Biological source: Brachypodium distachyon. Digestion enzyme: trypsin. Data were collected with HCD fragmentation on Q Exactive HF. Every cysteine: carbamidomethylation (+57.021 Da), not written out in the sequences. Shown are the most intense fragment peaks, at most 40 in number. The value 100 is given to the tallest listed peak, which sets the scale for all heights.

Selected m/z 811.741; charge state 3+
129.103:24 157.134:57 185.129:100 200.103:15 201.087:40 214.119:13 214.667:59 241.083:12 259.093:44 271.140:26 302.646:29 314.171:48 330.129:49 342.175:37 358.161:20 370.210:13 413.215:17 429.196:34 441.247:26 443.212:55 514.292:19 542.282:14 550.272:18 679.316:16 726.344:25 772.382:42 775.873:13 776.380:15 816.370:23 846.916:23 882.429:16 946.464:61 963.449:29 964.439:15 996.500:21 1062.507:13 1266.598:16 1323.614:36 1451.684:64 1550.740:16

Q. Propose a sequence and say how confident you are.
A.
1. IAEEVGAAAAVGAGGFVFHEHHEK: 99%

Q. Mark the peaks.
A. {"y1-18": 129.103, "a2": 157.134, "b2": 185.129, "GAA internal": 200.103, "AE internal": 201.087, "AAA internal": 214.119, "EE-18 internal": 241.083, "EE internal": 259.093, "GAAA internal": 271.140, "b3": 314.171, "AEE internal": 330.129, "EEV internal": 358.161, "y3": 413.215, "AEEV internal": 429.196, "b4": 443.212, "b5": 542.282, "y4": 550.272, "y5": 679.316, "y13^2": 726.344, "y14^2": 775.873, "y14^2 iso1": 776.380, "y6": 816.370, "y16^2": 846.916, "y17^2": 882.429, "y19^2": 946.464, "y7": 963.449, "y8": 1062.507, "y10": 1266.598, "y11": 1323.614, "y13": 1451.684, "y14": 1550.740}